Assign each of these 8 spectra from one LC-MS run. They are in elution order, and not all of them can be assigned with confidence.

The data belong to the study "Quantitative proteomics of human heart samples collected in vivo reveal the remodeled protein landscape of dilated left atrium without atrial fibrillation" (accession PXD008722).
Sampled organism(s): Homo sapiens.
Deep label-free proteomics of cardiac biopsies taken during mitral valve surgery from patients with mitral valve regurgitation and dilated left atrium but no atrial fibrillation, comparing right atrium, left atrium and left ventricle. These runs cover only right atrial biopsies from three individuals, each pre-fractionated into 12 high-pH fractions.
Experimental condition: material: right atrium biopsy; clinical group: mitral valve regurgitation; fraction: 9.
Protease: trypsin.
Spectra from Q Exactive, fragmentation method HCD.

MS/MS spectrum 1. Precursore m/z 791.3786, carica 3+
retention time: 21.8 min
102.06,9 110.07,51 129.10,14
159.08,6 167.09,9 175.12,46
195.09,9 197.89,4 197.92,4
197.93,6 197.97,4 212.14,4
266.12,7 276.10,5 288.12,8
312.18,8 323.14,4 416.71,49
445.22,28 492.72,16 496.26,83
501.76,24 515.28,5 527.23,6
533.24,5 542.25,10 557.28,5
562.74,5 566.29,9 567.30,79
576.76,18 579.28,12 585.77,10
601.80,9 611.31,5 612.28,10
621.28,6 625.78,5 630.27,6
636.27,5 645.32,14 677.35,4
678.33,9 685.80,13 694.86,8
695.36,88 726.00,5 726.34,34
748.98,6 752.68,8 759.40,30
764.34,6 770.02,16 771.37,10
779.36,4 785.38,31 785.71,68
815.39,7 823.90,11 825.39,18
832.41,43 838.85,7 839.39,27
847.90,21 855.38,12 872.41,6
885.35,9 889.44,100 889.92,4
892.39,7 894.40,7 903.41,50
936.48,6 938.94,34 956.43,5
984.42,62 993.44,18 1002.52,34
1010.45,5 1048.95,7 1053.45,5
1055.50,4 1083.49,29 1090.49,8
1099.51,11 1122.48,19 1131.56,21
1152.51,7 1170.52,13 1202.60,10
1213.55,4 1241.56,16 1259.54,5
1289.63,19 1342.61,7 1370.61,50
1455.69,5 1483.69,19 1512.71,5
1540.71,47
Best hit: VPREEDEEVSAELGHQAPSHR
Assignment confidence: 95%
Could also be: none in contention
Identified fragments: y1 = 175.12, y2 = 312.18, y4 = 496.26, y5 = 567.30, y6 = 695.36, y7 = 832.41, y7 2+ = 416.71, y8 = 889.44, y8 2+ = 445.22, y9 = 1002.52, y9 2+ = 501.76, y10 = 1131.56, y10 2+ = 566.29, y11 = 1202.60, y11 2+ = 601.80, y12 = 1289.63, y12 2+ = 645.32, y13 2+ = 694.86, y15 2+ = 823.90, y18 2+ = 1010.45, y19 3+ = 726.00, b5 = 611.31, b6 = 726.34, b7 = 855.38, b8 = 984.42, b8 2+ = 492.72, b9 = 1083.49, b9 2+ = 542.25, b10 = 1170.52, b10 2+ = 585.77, b11 = 1241.56, b11 2+ = 621.28, b12 = 1370.61, b12 2+ = 685.80, b13 = 1483.69, b14 = 1540.71, b15 2+ = 839.39, b16 2+ = 903.41, b17 2+ = 938.94, b20 2+ = 1099.51, y6-H2O = 677.35, y6-NH3 = 678.33, y7-NH3 = 815.39, y8-NH3 = 872.41, y10-H2O 2+ = 557.28, b10-H2O = 1152.51, b10-H2O 2+ = 576.76, b11-H2O 2+ = 612.28, b16-H2O 2+ = 894.40, a8 = 956.43, a9 = 1055.50, a12 = 1342.61, a13 = 1455.69, a14 = 1512.71, p-H2O 3+ = 785.38, p-NH3 3+ = 785.71, int. SA = 159.08, int. GH-CO = 167.09, int. GH = 195.09, int. HQ = 266.12, int. SAE = 288.12, int. GHQ = 323.14, imm E = 102.06, imm H = 110.07

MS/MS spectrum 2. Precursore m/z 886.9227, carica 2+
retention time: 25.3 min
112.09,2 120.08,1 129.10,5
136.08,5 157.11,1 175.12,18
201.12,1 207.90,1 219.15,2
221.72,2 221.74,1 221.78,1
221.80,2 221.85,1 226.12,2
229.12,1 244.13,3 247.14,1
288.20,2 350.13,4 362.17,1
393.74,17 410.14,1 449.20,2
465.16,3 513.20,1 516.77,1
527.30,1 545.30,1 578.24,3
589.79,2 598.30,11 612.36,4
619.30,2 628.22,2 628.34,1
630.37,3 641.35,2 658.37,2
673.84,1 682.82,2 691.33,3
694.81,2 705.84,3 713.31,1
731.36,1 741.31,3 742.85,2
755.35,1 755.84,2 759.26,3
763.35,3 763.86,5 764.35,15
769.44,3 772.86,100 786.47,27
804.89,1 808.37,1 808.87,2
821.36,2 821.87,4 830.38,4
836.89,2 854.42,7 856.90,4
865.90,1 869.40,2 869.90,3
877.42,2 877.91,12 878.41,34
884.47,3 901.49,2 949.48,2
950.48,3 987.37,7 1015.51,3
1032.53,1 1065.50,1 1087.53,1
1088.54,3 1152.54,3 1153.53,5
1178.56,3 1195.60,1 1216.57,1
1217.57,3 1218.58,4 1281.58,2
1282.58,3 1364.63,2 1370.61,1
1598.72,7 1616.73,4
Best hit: IDYGEYMDKNNVRR
Assignment confidence: 99%
Could also be: none in contention
Identified fragments: y1 = 175.12, y5 = 658.37, y6 = 786.47, y7 = 901.49, y8 = 1032.53, y8 2+ = 516.77, y9 = 1195.60, y9 2+ = 598.30, y11 2+ = 691.33, y12 2+ = 772.86, y13 2+ = 830.38, b2 = 229.12, b4 = 449.20, b5 = 578.24, b6 = 741.31, b8 = 987.37, b13 = 1598.72, y1-H2O = 157.11, y4-NH3 = 527.30, y5-NH3 = 641.35, y6-NH3 = 769.44, y7-NH3 = 884.47, y8-NH3 = 1015.51, y9-NH3 = 1178.56, y9-NH3 2+ = 589.79, y11-NH3 = 1364.63, y11-NH3 2+ = 682.82, y12-H2O 2+ = 763.86, y12-NH3 2+ = 764.35, y13-NH3 2+ = 821.87, a2 = 201.12, a6 = 713.31, p-H2O 2+ = 877.91, p-NH3 2+ = 878.41, int. DK = 244.13, int. YGE = 350.13, int. YMD = 410.14, int. DYGE = 465.16, int. YGEY = 513.20, imm R-NH3 = 112.09, imm Y = 136.08

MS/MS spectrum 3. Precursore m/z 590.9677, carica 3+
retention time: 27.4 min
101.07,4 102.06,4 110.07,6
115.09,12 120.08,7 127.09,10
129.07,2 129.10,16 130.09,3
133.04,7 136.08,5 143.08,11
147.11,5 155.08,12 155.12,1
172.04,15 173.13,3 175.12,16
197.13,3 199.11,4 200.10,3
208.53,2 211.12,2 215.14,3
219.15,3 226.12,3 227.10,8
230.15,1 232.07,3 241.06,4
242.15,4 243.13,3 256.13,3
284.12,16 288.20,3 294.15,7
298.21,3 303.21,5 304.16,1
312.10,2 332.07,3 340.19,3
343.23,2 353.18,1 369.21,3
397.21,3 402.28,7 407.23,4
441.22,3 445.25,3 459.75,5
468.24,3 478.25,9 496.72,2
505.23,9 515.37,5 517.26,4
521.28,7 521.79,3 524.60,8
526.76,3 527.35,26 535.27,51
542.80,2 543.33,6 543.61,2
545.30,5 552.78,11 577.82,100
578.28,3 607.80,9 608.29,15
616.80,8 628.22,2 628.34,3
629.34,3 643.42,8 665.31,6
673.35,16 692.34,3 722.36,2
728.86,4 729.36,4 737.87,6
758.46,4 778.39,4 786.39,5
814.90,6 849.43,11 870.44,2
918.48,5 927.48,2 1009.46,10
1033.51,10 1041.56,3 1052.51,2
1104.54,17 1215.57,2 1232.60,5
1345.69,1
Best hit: AAGPELQADC(cam)DQIVKR
Assignment confidence: 99%
Could also be: none in contention
Identified fragments: y1 = 175.12, y2 = 303.21, y3 = 402.28, y4 = 515.37, y5 = 643.42, y6 = 758.46, y7 = 918.48, y7 2+ = 459.75, y8 = 1033.51, y8 2+ = 517.26, y9 = 1104.54, y9 2+ = 552.78, y10 = 1232.60, y10 2+ = 616.80, y11 = 1345.69, y11 2+ = 673.35, y12 2+ = 737.87, y13 2+ = 786.39, y13 3+ = 524.60, y14 2+ = 814.90, y14 3+ = 543.61, b2 = 143.08, b3 = 200.10, y10-NH3 = 1215.57, y10-H2O 2+ = 607.80, y10-NH3 2+ = 608.29, y12-H2O 2+ = 728.86, y12-NH3 2+ = 729.36, b6-H2O = 521.28, a2 = 115.09, int. AGP = 226.12, int. GPE = 284.12, int. PEL = 340.19, int. GPEL = 397.21, int. PELQ = 468.24, imm Q = 101.07, imm E = 102.06, imm C(cam) = 133.04

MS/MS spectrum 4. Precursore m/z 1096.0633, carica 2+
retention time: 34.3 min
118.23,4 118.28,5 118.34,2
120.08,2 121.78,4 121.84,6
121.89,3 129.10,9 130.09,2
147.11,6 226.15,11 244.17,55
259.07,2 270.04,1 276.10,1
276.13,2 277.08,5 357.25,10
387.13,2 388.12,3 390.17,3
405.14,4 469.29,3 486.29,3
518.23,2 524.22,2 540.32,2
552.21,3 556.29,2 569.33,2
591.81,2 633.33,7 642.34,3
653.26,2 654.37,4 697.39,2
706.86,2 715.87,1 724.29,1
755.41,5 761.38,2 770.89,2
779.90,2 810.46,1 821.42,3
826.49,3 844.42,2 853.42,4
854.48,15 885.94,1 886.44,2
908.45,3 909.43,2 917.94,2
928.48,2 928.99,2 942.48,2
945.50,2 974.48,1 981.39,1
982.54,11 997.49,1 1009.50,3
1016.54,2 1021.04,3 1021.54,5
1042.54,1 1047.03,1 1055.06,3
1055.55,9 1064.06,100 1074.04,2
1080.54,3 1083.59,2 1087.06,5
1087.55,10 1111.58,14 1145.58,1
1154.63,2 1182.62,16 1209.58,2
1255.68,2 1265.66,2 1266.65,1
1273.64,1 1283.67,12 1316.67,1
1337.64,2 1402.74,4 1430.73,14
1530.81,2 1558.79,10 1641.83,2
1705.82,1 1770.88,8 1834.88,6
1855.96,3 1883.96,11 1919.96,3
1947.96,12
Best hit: VVNRANTVQEATFQM(ox)ELPK
Assignment confidence: 99%
Could also be: none in contention
Identified fragments: y1 = 147.11, y2 = 244.17, y3 = 357.25, y4 = 486.29, y5 = 633.33, y6 = 761.38, y7 = 908.45, y8 = 1009.50, y9 = 1080.54, y10 = 1209.58, y11 = 1337.64, b4 = 469.29, b5 = 540.32, b6 = 654.37, b7 = 755.41, b8 = 854.48, b9 = 982.54, b10 = 1111.58, b10 2+ = 556.29, b11 = 1182.62, b11 2+ = 591.81, b12 = 1283.67, b12 2+ = 642.34, b13 = 1430.73, b13 2+ = 715.87, b14 = 1558.79, b14 2+ = 779.90, b15 = 1705.82, b15 2+ = 853.42, b16 = 1834.88, b16 2+ = 917.94, b17 = 1947.96, b17 2+ = 974.48, y1-H2O = 129.10, y1-NH3 = 130.09, y2-H2O = 226.15, y5-CH4SO = 569.33, y6-CH4SO = 697.39, y8-CH4SO = 945.50, y9-CH4SO = 1016.54, y10-CH4SO = 1145.58, y11-CH4SO = 1273.64, b12-H2O = 1265.66, b12-NH3 = 1266.65, b13-H2O 2+ = 706.86, b14-H2O 2+ = 770.89, b15-CH4SO = 1641.83, b15-H2O 2+ = 844.42, b16-CH4SO = 1770.88, b16-NH3 2+ = 909.43, b17-CH4SO = 1883.96, a8 = 826.49, a10 = 1083.59, a11 = 1154.63, a12 = 1255.68, a13 = 1402.74, a17 = 1919.96, p-CH4SO 2+ = 1064.06, p-H2O 2+ = 1087.06, p-NH3 2+ = 1087.55, int. M(ox)E-H2O = 259.07, int. QM(ox) = 276.10, int. FQ = 276.13, int. M(ox)E = 277.08, int. QM(ox)E-H2O = 387.13, int. M(ox)EL = 390.17, int. QM(ox)E = 405.14, int. QM(ox)EL = 518.23, int. TFQM(ox) = 524.22, int. FQM(ox)E = 552.21, imm F = 120.08

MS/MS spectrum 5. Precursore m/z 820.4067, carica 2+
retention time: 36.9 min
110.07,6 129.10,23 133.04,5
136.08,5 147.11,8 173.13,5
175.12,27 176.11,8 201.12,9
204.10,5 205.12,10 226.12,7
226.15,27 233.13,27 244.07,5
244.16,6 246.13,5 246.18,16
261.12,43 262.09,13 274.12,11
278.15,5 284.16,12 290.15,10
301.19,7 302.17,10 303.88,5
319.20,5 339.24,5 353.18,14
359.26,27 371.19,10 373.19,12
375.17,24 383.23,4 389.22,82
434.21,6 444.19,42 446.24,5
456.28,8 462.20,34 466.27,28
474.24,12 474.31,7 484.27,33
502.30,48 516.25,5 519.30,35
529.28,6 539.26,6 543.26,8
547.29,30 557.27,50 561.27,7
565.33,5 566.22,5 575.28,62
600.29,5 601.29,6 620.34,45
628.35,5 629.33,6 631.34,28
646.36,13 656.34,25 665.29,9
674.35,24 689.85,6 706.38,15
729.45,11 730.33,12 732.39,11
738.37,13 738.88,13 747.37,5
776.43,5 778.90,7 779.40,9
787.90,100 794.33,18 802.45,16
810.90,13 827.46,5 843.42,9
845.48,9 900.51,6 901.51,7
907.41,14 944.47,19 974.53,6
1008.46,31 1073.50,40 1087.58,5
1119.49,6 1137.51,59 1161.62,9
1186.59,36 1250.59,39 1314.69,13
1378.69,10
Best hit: no confident match

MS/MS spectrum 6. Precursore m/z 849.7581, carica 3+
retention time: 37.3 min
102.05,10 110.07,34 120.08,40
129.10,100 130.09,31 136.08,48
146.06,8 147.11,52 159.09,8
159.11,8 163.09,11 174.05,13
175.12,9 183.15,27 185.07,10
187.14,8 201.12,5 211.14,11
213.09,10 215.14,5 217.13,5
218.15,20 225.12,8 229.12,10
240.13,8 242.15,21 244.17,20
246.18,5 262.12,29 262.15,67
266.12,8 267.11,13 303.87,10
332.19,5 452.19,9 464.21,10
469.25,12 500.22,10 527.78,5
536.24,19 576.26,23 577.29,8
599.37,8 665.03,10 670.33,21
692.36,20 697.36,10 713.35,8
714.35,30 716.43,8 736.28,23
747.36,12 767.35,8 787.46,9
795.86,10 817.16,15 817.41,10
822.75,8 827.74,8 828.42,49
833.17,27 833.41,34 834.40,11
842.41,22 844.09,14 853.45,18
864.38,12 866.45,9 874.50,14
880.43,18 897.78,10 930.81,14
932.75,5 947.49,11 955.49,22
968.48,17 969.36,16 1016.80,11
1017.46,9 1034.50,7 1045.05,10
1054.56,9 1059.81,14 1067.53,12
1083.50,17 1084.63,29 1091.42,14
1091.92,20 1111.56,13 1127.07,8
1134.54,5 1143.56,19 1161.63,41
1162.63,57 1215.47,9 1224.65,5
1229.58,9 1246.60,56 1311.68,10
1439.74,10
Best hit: M(ox)FNTTRIPGKDTDVLQHLSDSR
Assignment confidence: 99%
Could also be: none in contention
Identified fragments: y1 = 175.12, y2 = 262.15, y4 = 464.21, y5 = 577.29, y6 = 714.35, y7 = 842.41, y8 = 955.49, y9 = 1054.56, y9 2+ = 527.78, y20 2+ = 1127.07, b6 = 767.35, b7 = 880.43, b9 = 1034.50, b13 2+ = 747.36, b20 2+ = 1143.56, y8-H2O 2+ = 469.25, b20-H2O 2+ = 1134.54, a2 = 267.11, p-CH4SO 3+ = 828.42, p-NH3 3+ = 844.09, imm H = 110.07, imm F = 120.08

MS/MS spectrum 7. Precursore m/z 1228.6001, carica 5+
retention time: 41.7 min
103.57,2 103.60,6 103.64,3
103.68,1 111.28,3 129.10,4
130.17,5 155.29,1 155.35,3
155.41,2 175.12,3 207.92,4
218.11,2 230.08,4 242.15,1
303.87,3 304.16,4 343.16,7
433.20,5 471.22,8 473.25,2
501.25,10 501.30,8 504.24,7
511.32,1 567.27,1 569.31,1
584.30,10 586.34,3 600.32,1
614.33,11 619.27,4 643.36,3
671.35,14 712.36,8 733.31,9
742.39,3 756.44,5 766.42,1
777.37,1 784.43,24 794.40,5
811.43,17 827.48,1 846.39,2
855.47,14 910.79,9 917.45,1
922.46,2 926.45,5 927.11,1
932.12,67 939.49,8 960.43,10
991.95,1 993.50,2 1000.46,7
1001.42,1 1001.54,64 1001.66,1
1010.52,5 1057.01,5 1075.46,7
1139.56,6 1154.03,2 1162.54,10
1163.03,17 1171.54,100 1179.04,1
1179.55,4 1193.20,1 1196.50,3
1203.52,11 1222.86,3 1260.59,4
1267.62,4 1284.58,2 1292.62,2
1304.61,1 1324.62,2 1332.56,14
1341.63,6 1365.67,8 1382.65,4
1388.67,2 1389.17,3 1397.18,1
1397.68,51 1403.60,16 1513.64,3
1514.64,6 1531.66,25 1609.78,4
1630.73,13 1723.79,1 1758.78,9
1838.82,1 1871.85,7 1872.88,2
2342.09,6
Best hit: unknown

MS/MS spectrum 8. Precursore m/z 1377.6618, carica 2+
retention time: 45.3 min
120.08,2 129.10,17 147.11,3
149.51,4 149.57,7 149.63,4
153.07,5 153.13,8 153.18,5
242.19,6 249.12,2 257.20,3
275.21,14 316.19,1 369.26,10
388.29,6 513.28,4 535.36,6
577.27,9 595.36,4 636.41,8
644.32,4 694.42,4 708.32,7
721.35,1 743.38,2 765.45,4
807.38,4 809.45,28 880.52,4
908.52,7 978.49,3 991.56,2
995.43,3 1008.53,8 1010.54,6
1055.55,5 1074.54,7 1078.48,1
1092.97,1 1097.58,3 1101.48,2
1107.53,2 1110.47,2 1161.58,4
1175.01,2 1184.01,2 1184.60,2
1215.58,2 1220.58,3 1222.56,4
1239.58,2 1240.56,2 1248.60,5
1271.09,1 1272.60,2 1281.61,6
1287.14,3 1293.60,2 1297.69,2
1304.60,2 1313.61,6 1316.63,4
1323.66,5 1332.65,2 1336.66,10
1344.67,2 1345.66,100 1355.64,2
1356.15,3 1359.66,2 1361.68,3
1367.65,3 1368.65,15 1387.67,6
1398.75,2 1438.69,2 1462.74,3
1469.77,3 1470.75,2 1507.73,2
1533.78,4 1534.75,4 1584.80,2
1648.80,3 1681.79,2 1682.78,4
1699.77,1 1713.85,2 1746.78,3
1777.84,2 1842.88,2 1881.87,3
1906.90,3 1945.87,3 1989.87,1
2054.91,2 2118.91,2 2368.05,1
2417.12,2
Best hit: unknown